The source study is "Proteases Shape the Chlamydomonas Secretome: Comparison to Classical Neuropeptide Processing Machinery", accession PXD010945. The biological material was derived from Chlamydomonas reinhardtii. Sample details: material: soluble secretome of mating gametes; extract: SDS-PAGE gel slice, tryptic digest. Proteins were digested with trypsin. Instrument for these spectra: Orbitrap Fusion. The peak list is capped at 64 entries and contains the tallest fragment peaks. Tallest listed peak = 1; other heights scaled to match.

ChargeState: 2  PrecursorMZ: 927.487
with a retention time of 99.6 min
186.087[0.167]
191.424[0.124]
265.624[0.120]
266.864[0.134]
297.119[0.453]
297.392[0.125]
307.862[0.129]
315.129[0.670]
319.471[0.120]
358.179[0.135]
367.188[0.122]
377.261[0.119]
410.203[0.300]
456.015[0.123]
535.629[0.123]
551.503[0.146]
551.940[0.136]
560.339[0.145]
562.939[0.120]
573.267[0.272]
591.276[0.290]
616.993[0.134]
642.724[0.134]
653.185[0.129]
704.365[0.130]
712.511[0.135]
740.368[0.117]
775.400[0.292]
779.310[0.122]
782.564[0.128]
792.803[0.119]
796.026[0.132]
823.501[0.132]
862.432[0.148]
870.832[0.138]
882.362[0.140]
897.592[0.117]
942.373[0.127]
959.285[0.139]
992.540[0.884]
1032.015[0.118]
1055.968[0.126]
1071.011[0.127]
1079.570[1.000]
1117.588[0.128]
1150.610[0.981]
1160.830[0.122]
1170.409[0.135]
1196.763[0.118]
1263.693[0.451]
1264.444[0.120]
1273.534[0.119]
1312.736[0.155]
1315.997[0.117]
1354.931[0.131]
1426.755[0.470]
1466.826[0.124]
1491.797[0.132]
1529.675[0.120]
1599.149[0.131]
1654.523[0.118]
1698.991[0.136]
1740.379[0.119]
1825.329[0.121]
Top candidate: EGQIYLASPYTAAASALK (fairly high)
Modifications: none; Elemental formula: C84H132N20O27; Theoretical neutral mass: 1852.9571 Da; Share of listed intensity explained: 52%; Cleavages seen: 7 of 17; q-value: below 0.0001; Protein's organism: Chlamydomonas reinhardtii
Annotated peaks: y6 = 560.339; y10 = 992.540; y11 = 1079.570; y12 = 1150.610; y13 = 1263.693; y14 = 1426.755; b3 = 315.129; b5 = 591.276; b6 = 704.365; b7 = 775.400; b8 = 862.432; b3-H2O = 297.119; b4-H2O = 410.203; b5-H2O = 573.267; internal GQ = 186.087